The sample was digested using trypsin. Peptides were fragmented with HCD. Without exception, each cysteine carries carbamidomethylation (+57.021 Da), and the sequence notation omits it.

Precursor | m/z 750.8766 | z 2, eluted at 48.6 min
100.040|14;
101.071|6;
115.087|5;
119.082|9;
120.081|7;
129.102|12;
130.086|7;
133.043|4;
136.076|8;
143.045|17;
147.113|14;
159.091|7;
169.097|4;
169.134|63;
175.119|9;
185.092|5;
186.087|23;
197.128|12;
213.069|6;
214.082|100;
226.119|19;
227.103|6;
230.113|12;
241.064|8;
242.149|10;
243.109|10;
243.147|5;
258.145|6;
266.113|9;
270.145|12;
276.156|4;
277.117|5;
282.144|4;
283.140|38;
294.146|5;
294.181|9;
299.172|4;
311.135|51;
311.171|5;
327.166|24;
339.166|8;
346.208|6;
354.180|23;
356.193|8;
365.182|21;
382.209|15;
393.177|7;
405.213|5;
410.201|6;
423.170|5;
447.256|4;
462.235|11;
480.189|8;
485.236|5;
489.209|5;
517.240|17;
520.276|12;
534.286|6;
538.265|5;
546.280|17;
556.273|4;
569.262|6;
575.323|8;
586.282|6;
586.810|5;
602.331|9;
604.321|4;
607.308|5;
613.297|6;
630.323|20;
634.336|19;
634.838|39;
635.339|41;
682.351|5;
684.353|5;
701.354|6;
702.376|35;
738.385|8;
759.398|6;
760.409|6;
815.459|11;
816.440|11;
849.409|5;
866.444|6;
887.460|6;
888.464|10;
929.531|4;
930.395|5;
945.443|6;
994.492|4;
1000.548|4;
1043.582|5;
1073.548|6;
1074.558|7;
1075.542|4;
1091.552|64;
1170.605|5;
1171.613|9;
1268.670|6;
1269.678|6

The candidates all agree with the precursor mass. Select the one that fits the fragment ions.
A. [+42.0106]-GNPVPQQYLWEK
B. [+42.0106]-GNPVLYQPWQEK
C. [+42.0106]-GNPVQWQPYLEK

It's A: [+42.0106]-GNPVPQQYLWEK.

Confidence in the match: 0.99
Explained peaks: {"100.040": "b1", "101.071": "imm. Q", "129.102": "y1-H2O", "130.086": "y1-NH3", "136.076": "imm. Y", "147.113": "y1", "159.091": "imm. W", "186.087": "a2", "214.082": "b2", "258.145": "y2-H2O", "276.156": "y2", "283.140": "a3", "294.181": "int PVP", "311.135": "b3", "311.171": "int NPV", "354.180": "int PQQ", "382.209": "a4", "393.177": "b4-NH3", "405.213": "int QYL", "410.201": "b4", "462.235": "y3", "517.240": "int PQQY", "546.280": "y8++", "575.323": "y4", "586.810": "y9-H2O++", "630.323": "int PQQYL", "635.339": "y10-H2O++", "701.354": "y11++", "738.385": "y5", "849.409": "y6-NH3", "866.444": "y6", "994.492": "y7", "1073.548": "y8-H2O", "1074.558": "y8-H2O iso1", "1091.552": "y8", "1269.678": "y10-H2O"}